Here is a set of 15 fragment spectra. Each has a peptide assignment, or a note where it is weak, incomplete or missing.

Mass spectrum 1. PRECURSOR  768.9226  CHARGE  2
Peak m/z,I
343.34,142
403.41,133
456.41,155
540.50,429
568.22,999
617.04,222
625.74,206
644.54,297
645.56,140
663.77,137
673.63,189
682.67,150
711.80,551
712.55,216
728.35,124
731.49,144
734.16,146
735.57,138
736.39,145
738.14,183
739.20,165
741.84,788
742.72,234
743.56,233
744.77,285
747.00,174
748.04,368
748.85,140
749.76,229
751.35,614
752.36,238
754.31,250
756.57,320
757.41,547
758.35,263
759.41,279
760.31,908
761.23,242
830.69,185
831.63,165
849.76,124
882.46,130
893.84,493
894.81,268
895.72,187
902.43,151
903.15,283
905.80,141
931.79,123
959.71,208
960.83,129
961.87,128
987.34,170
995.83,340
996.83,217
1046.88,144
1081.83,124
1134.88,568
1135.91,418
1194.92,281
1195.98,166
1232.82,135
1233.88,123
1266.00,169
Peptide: SSLDPGSPQLVIAPR
ID confidence: 0.90
Not ruled out: none found
Mods: none | Molecular formula: C67H113N19O22 | Mass error: -0.1 ppm
Labelled peaks: 343.34 = y3+ +APR; 456.41 = y4+ +I; 893.84 = y8+; 1134.88 = y11+ +PGS; 568.22 = y11++; 625.74 = y12++ +D; 403.41 = b4+; 644.54 = b7+ +PGS; 1081.83 = b11+; 1194.92 = b12+ +I; 1266.00 = b13+ +A; 760.31 = parent-H2O++; 645.56 = b7+ isotope; 894.81 = y8+ isotope; 1135.91 = y11+ isotope; 1195.98 = b12+ isotope

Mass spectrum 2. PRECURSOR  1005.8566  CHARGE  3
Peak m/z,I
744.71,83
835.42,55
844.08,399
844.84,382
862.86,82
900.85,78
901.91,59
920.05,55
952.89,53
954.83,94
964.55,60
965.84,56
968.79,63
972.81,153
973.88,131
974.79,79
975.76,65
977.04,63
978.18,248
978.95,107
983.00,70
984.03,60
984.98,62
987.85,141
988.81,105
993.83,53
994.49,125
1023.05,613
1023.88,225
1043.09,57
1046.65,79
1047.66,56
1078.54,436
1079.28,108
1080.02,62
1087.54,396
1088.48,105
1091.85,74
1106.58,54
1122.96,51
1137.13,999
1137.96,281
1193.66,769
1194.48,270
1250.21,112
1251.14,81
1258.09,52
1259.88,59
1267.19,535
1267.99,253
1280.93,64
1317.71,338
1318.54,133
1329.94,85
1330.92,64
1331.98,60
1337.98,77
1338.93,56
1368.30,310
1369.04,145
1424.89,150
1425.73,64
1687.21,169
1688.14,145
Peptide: APITTFIVEPFIPHDSEFYLSLVSHR
ID confidence: 0.90
Not ruled out: none found
Mods: none | Molecular formula: C143H211N33O39 | Mass error: -2.1 ppm
Labelled peaks: 1337.98 = y11+; 1687.21 = y14+ +PHD; 844.08 = y14++; 900.85 = y15++ +I; 744.71 = b7+; 972.81 = b9+ +VE; 1329.94 = b12+ +PFI; 1259.88 = b22++; 954.83 = b9-H2O+; 1330.92 = b12+ isotope; 1338.93 = y11+ isotope; 1688.14 = y14+ isotope

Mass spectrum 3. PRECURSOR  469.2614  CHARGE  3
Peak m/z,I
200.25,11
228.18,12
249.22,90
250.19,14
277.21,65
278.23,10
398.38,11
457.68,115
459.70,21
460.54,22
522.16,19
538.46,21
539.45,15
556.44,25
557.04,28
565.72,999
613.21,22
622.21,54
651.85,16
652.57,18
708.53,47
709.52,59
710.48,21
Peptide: YLSEPALETVKR
ID confidence: 0.90
Not ruled out: none found
Mods: none | Molecular formula: C63H104N16O20 | Mass error: +0.8 ppm
Labelled peaks: 457.68 = y8++; 565.72 = y10++ +SE; 622.21 = y11++ +L; 277.21 = b2+ +YL; 556.44 = y10-H2O++; 249.22 = a2+ or y6+++

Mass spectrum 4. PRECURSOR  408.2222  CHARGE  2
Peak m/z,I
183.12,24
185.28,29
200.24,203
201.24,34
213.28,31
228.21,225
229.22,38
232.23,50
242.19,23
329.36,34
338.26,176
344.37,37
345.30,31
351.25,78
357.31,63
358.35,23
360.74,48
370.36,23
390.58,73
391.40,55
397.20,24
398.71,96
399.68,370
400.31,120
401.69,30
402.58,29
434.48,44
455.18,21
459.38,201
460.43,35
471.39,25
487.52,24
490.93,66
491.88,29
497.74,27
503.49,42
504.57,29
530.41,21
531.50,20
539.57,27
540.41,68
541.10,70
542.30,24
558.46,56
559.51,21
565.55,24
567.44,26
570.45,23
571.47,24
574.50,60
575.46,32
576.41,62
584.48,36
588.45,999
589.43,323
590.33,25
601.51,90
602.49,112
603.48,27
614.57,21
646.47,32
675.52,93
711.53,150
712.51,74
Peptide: NLENLGR
ID confidence: 0.98
Not ruled out: none found
Mods: none | Molecular formula: C33H58N12O12 | Mass error: +0.2 ppm
Labelled peaks: 232.23 = y2+ +GR; 345.30 = y3+ +L; 459.38 = y4+ +N; 588.45 = y5+ +E; 228.21 = b2+ +NL; 357.31 = b3+ +E; 471.39 = b4+ +N; 584.48 = b5+ +L; 567.44 = b5-NH3+; 200.24 = a2+; 329.36 = a3+; 399.68 = parent-H2O++; 460.43 = y4+ isotope; 589.43 = y5+ isotope

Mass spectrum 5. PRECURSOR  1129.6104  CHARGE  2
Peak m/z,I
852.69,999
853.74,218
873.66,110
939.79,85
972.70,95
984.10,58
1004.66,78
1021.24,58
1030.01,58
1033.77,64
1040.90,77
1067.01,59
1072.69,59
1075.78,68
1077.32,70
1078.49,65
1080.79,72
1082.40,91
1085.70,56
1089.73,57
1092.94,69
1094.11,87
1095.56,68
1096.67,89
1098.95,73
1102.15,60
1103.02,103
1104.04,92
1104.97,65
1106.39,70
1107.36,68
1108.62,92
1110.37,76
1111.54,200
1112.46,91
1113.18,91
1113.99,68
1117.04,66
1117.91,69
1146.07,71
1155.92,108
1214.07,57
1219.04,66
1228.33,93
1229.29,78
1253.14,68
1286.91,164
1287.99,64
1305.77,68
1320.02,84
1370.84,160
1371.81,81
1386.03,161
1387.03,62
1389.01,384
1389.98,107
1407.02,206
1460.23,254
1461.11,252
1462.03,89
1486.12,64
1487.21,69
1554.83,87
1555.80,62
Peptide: VYGIIDLVVMDTSPPRPIVSS
ID confidence: 0.90
Not ruled out: none found
Mods: none | Molecular formula: C102H168N24O31S | Mass error: +1.5 ppm
Labelled peaks: 852.69 = y8+; 939.79 = y9+ +S; 1040.90 = y10+ +T; 1155.92 = y11+ +D; 1286.91 = y12+ +M; 1386.03 = y13+ +V; 873.66 = b8+; 972.70 = b9+ +V; 1219.04 = b11+ +MD; 1320.02 = b12+ +T; 1407.02 = b13+ +S; 1389.01 = b13-H2O+; 1486.12 = b14-H2O+; 853.74 = y8+ isotope; 1287.99 = y12+ isotope; 1387.03 = y13+ isotope; 1389.98 = b13-H2O+ isotope; 1487.21 = b14-H2O+ isotope

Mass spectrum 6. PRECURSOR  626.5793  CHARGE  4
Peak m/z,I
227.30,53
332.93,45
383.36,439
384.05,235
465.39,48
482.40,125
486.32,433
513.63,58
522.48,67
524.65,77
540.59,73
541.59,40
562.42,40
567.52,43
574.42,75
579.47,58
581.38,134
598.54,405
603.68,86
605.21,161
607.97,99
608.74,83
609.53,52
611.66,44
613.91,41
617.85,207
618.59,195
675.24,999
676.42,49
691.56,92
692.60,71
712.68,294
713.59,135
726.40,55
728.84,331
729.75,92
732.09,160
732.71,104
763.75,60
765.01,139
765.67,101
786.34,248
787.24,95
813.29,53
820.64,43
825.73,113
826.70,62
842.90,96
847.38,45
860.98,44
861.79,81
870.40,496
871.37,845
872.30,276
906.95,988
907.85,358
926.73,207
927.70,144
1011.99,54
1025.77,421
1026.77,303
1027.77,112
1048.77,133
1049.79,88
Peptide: NPVGNPLAGIDPHEIVDTRPYTK
ID confidence: 0.99
Not ruled out: none found
Mods: none | Molecular formula: C111H175N31O35 | Mass error: +0.6 ppm
Labelled peaks: 332.93 = y5++; 765.67 = y6+ +T; 383.36 = y6++; 728.84 = y12++; 486.32 = y12+++; 842.90 = y14++ +ID; 871.37 = y15++ +G; 906.95 = y16++ +A; 732.09 = y20+++; 765.01 = y21+++ +V; 482.40 = b5+; 579.47 = b6+ +P; 870.40 = b17++; 860.98 = b17-H2O++

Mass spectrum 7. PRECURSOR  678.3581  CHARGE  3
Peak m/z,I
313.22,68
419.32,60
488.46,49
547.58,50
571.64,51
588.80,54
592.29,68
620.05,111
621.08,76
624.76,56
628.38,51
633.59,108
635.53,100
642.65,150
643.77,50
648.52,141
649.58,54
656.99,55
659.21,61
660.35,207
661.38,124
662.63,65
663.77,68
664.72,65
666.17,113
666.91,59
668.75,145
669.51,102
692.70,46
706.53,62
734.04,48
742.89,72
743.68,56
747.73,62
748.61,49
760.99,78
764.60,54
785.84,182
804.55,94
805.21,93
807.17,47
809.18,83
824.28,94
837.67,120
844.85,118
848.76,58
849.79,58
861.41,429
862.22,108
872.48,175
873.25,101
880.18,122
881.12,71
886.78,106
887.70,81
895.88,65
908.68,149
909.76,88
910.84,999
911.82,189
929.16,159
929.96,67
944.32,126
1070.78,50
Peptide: NVVLSPLSIAMAMAM[Oxidation]AAAGAK
ID confidence: 0.80
Not ruled out: NVVLSPLSIAMAM[Oxidation]AMAAAGAK (0.05)
These differ only in where the modification sits.
Labelled peaks under the best match: 488.46 = y6+; 635.53 = y7+ +M[Oxidation]; 837.67 = y9+ +MA; 760.99 = y16++; 804.55 = y17++ +S; 861.41 = y18++ +L; 910.84 = y19++ +V; 809.18 = b16++; 844.85 = b17++ +A; 880.18 = b18++ +A; 944.32 = b20++ +GA; 908.68 = y10+ or b19++

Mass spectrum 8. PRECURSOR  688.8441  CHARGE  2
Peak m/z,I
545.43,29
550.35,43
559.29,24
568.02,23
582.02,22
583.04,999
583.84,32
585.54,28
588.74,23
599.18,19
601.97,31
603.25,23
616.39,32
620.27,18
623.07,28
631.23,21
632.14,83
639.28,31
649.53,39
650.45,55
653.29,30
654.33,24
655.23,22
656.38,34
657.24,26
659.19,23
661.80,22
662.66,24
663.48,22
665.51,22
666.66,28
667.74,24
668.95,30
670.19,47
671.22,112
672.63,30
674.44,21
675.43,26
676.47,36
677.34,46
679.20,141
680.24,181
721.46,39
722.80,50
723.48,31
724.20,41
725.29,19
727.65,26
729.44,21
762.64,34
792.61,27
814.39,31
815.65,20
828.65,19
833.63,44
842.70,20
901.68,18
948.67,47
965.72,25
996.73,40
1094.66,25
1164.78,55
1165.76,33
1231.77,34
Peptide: VLPAGFAASADSDR
ID confidence: 0.99
Not ruled out: none found
Mods: none | Molecular formula: C59H93N17O21 | Mass error: +0.3 ppm
Labelled peaks: 650.45 = y6+; 721.46 = y7+ +A; 792.61 = y8+ +A; 996.73 = y10+ +GF; 1164.78 = y12+ +PA; 583.04 = y12++; 585.54 = b6+; 656.38 = b7+ +A; 727.65 = b8+ +A; 545.43 = y5-H2O+; 680.24 = parent-H2O++; 1165.76 = y12+ isotope

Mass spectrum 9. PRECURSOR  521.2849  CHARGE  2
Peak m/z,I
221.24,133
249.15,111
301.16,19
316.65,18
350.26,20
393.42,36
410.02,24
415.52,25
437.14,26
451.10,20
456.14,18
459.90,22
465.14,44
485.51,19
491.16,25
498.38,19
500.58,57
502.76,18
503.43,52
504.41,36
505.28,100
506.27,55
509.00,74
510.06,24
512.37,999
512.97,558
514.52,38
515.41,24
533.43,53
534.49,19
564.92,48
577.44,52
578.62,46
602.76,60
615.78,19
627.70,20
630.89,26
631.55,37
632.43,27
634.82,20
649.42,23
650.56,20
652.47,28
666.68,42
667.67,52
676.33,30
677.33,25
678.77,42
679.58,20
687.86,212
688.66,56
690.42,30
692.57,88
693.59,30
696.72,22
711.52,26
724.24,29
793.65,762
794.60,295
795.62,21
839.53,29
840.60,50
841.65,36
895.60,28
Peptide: TFTDAIFVK
ID confidence: 0.99
Not ruled out: none found
Mods: none | Molecular formula: C50H76N10O14 | Mass error: +1.0 ppm
Labelled peaks: 393.42 = y3+ +FVK; 577.44 = y5+ +AI; 692.57 = y6+ +D; 793.65 = y7+ +T; 249.15 = b2+ +TF; 465.14 = b4+ +TD; 649.42 = b6+ +AI; 895.60 = b8+ +FV; 221.24 = a2+; 512.37 = parent-H2O++; 693.59 = y6+ isotope; 794.60 = y7+ isotope

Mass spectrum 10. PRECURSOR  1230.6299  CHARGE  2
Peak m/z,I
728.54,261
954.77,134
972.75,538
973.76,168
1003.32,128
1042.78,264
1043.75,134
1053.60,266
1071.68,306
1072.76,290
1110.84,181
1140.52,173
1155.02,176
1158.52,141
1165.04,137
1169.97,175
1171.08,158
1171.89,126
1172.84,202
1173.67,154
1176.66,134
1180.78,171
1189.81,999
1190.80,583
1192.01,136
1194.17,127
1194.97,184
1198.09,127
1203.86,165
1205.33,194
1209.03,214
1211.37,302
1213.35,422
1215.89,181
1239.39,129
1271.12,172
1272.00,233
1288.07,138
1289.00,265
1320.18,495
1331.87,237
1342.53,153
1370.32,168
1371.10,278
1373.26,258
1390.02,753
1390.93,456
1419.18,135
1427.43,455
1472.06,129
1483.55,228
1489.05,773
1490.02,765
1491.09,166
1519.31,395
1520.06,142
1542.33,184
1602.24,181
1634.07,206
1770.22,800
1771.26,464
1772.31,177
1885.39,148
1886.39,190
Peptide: SVFELDPAIVTVFNTVMSAYTR
ID confidence: 0.90
Not ruled out: none found
Mods: none | Molecular formula: C112H174N26O34S | Mass error: +1.9 ppm | Protein match: O-methyltransferase domain-containing protein (SELMODRAFT_227279, D8QSC6)
Labelled peaks: 728.54 = y6+; 1042.78 = y9+ +NTV; 1189.81 = y10+ +F; 1289.00 = y11+ +V; 1390.02 = y12+ +T; 1489.05 = y13+ +V; 1602.24 = y14+ +I; 1770.22 = y16+ +PA; 972.75 = b9+; 1071.68 = b10+ +V; 1172.84 = b11+ +T; 1272.00 = b12+ +V; 1634.07 = b15+ +FNT; 954.77 = b9-H2O+; 973.76 = b9+ isotope; 1043.75 = y9+ isotope; 1173.67 = b11+ isotope; 1190.80 = y10+ isotope; 1390.93 = y12+ isotope; 1490.02 = y13+ isotope; 1771.26 = y16+ isotope

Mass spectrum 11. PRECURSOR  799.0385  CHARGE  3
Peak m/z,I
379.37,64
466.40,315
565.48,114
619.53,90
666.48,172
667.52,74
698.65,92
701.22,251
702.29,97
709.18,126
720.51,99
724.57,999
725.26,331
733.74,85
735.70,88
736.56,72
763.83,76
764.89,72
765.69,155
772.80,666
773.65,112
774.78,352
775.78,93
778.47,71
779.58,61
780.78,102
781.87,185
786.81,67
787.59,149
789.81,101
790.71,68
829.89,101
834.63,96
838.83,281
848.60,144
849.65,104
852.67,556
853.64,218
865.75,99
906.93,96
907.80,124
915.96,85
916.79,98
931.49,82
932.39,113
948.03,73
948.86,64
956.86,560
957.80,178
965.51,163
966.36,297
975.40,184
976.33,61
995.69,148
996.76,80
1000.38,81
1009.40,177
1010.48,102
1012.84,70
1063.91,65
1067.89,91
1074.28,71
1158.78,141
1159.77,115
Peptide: AFDLSWQFYGDNVGETVSFGR
ID confidence: 0.99
Not ruled out: none found
Mods: none | Molecular formula: C110H151N27O34 | Mass error: +0.8 ppm
Labelled peaks: 379.37 = y3+ +FGR; 466.40 = y4+ +S; 565.48 = y5+ +V; 666.48 = y6+ +T; 852.67 = y8+ +GE; 619.53 = y12++; 701.22 = y13++ +Y; 774.78 = y14++ +F; 838.83 = y15++ +Q; 931.49 = y16++ +W; 975.40 = y17++ +S; 720.51 = b6+; 848.60 = b7+ +Q; 995.69 = b8+ +F; 1158.78 = b9+ +Y; 772.80 = b13++; 865.75 = b15++ +GE; 915.96 = b16++ +T; 1009.40 = b18++ +VS; 778.47 = y7-NH3+; 834.63 = y8-H2O+; 956.86 = b17-H2O++; 1000.38 = b18-H2O++; 667.52 = y6+ isotope; 853.64 = y8+ isotope; 996.76 = b8+ isotope; 1159.77 = b9+ isotope

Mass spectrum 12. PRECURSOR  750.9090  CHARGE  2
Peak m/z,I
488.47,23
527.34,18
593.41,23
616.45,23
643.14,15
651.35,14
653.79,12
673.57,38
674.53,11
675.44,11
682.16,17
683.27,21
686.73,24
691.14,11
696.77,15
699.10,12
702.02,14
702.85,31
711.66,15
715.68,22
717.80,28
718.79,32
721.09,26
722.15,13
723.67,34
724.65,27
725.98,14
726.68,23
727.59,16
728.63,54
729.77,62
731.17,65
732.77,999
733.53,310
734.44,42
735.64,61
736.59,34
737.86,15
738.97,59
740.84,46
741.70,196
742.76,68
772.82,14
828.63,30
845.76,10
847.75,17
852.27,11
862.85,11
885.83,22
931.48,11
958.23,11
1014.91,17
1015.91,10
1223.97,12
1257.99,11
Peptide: NEDKELVGKPLMK
ID confidence: 0.90
Not ruled out: none found
Mods: none | Molecular formula: C65H113N17O21S | Mass error: +1.1 ppm
Labelled peaks: 488.47 = y4+; 673.57 = y6+ +GK; 885.83 = y8+ +LV; 828.63 = b7+; 741.70 = parent-H2O++; 674.53 = y6+ isotope

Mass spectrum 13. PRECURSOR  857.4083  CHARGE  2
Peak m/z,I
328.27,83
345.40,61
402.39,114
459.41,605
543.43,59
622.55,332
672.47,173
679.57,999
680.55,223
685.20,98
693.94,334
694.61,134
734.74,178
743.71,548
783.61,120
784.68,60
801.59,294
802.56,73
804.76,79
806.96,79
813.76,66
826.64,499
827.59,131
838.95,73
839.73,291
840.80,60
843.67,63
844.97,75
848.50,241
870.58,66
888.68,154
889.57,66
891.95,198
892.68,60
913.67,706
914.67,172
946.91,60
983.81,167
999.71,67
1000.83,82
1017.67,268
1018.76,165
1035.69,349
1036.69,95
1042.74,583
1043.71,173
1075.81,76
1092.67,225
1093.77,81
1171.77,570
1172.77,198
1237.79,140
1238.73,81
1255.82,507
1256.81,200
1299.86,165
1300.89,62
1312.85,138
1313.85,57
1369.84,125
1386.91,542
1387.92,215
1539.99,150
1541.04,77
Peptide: DIVSQEESFGYGGGIR
ID confidence: 0.99
Not ruled out: none found
Mods: none | Molecular formula: C74H112N20O27 | Mass error: +0.9 ppm
Labelled peaks: 345.40 = y3+ +GIR; 402.39 = y4+ +G; 459.41 = y5+ +G; 622.55 = y6+ +Y; 679.57 = y7+ +G; 826.64 = y8+ +F; 913.67 = y9+ +S; 1042.74 = y10+ +E; 1171.77 = y11+ +E; 1299.86 = y12+ +Q; 1386.91 = y13+ +S; 693.94 = y13++; 743.71 = y14++ +V; 328.27 = b3+ +DIV; 543.43 = b5+ +SQ; 672.47 = b6+ +E; 801.59 = b7+ +E; 888.68 = b8+ +S; 1035.69 = b9+ +F; 1092.67 = b10+ +G; 1255.82 = b11+ +Y; 1312.85 = b12+ +G; 1369.84 = b13+ +G; 1539.99 = b15+ +GI; 685.20 = y13-H2O++; 734.74 = y14-H2O++; 783.61 = b7-H2O+; 870.58 = b8-H2O+; 1017.67 = b9-H2O+; 1075.81 = b10-NH3+; 1237.79 = b11-H2O+; 848.50 = parent-H2O++; 680.55 = y7+ isotope; 802.56 = b7+ isotope; 827.59 = y8+ isotope; 889.57 = b8+ isotope; 914.67 = y9+ isotope; 1018.76 = b9-H2O+ isotope; 1036.69 = b9+ isotope; 1043.71 = y10+ isotope; 1093.77 = b10+ isotope; 1172.77 = y11+ isotope; 1256.81 = b11+ isotope; 1300.89 = y12+ isotope; 1313.85 = b12+ isotope; 1387.92 = y13+ isotope; 1541.04 = b15+ isotope

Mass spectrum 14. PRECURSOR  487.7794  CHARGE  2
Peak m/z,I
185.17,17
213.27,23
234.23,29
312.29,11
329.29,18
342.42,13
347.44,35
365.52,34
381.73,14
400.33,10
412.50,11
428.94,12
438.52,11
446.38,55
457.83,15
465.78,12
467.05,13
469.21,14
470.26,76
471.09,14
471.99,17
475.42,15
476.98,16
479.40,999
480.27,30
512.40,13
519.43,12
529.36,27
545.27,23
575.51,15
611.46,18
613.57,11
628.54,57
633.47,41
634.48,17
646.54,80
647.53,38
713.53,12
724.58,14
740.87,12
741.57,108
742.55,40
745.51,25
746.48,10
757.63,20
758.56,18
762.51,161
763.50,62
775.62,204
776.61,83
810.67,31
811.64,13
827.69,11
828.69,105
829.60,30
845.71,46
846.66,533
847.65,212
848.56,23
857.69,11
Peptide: KAEAEVLSK
ID confidence: 0.99
Not ruled out: none found
Mods: none | Molecular formula: C42H75N11O15 | Mass error: -0.2 ppm
Labelled peaks: 234.23 = y2+ +SK; 347.44 = y3+ +L; 446.38 = y4+ +V; 646.54 = y6+ +AE; 775.62 = y7+ +E; 846.66 = y8+ +A; 529.36 = b5+; 741.57 = b7+ +VL; 828.69 = b8+ +S; 757.63 = y7-H2O+; 810.67 = b8-H2O+; 647.53 = y6+ isotope; 742.55 = b7+ isotope; 776.61 = y7+ isotope; 847.65 = y8+ isotope

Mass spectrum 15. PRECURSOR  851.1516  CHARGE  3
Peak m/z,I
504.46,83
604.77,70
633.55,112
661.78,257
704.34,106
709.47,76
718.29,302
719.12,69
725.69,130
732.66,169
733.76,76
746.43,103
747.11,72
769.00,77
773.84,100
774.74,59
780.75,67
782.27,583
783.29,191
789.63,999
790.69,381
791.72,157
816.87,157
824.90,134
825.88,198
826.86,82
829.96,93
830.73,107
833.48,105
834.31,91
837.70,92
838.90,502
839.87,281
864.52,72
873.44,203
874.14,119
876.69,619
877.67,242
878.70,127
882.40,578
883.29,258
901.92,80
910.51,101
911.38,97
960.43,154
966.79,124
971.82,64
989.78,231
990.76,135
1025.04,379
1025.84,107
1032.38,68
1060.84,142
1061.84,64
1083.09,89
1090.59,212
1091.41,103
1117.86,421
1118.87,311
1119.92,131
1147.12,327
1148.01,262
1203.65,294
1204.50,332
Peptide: IGHLGFVNELQLLGALSGVEMILK
ID confidence: 0.99
Not ruled out: none found
Mods: none | Molecular formula: C117H195N29O32S | Mass error: +3.4 ppm
Labelled peaks: 504.46 = y4+; 633.55 = y5+ +E; 732.66 = y6+ +V; 789.63 = y7+ +G; 876.69 = y8+ +S; 989.78 = y9+ +L; 1060.84 = y10+ +A; 1117.86 = y11+ +G; 661.78 = b12++; 718.29 = b13++ +L; 782.27 = b15++ +GA; 838.90 = b16++ +L; 882.40 = b17++ +S; 960.43 = b19++ +GV; 1025.04 = b20++ +E; 1147.12 = b22++ +MI; 1203.65 = b23++ +L; 971.82 = y9-H2O+; 901.92 = b18-H2O++; 733.76 = y6+ isotope; 790.69 = y7+ isotope; 877.67 = y8+ isotope; 990.76 = y9+ isotope; 1061.84 = y10+ isotope; 1118.87 = y11+ isotope

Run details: The sample was obtained from Selaginella moellendorffii. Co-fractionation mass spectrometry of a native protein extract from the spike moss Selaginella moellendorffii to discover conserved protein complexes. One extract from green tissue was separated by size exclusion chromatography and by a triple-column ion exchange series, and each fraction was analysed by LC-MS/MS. The digestion used trypsin. Recorded on Orbitrap Fusion Lumos. MS2 resolution: low (0.5 m/z tolerance).